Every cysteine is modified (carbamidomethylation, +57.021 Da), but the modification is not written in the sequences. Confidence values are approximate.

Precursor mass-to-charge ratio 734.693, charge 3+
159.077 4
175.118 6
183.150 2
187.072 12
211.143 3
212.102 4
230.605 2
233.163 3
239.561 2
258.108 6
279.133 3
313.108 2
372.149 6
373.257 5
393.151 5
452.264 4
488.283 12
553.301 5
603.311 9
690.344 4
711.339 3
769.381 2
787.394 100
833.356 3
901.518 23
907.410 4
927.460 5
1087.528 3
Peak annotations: 175.12 is y1+ +R | 373.26 is y3+ +VV | 488.28 is y4+ +D | 603.31 is y5+ +N(+0.98) | 690.34 is y6+ +S | 787.39 is y7+ +P | 187.07 is b2+ +DA | 258.11 is b3+ +A | 372.15 is b4+ +N | 769.38 is y7-H2O+ | 907.41 is b9-NH3+ | 159.08 is a2+ | 183.15 is int(PI-CO) | 211.14 is int(PI) | 212.10 is int(NP) | 553.30 is int(PIDNL)
Peptide: DAANPIDNLYQTVPSN(+0.98)DVVR (prob. 90%)
Molecular formula: C94H148N26O35
Monoisotopic mass: 2201.0600 Da
Bonds covered: 9 of 19
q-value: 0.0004
Protein: Amino acid/amide ABC transporter substrate-binding protein, HAAT family (SAMN05444388_105126, A0A1M5NUA1)
Protein positions: 464-483
Protein's organism: Flavobacterium johnsoniae
Neutral mass: 2201.057 Da
Stretches of unproven order: D1-A2, P5-V13

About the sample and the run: The sample was prepared from Flavobacterium johnsoniae. Recorded for this sample: strain: CJ1827 (streptomycin-resistant derivative of ATCC 17061); material: cell lysate; medium: Casitone Yeast Extract (CYE); extract: anti-GFP co-immunoprecipitation after DSSO cross-linking. Proteins were subjected to digestion with trypsin. The experiment used Q Exactive Plus as its mass spectrometer. Where isotope peaks gave a fragment's charge, it was converted to its singly charged m/z.